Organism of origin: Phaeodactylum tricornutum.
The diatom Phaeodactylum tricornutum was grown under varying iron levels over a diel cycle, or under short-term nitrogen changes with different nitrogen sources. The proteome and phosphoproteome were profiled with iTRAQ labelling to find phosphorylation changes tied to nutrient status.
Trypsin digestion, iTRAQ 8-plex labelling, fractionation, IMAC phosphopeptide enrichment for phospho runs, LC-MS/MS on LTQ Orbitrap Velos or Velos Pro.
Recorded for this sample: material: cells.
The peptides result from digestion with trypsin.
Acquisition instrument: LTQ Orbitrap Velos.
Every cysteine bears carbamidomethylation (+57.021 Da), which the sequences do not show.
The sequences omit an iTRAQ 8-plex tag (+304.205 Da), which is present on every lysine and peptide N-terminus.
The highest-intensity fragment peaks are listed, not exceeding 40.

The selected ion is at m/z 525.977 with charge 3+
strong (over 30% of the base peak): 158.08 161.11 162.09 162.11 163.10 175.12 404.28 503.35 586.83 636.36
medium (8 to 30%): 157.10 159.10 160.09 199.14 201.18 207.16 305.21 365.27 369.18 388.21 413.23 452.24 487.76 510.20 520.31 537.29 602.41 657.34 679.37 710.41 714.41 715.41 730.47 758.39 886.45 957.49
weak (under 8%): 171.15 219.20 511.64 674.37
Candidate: VVVAGATGQTGRR, very strong
PTMs: only the fixed ones; Monoisotopic mass: 1574.9159 Da; Share of listed intensity explained: 32%; Backbone bonds with an ion: 8 of 12; Observed mass: 1574.909 Da
Peak identities: {"175.12": "y1", "388.21": "y7²⁺", "404.28": "b1", "452.24": "y9²⁺", "487.76": "y10²⁺", "503.35": "b2", "520.31": "precursor-NH3³⁺", "537.29": "y11²⁺", "586.83": "y12²⁺", "602.41": "b3", "657.34": "y6-NH3", "674.37": "y6", "730.47": "b5", "758.39": "y7-NH3", "886.45": "y9-NH3", "957.49": "y10-NH3"}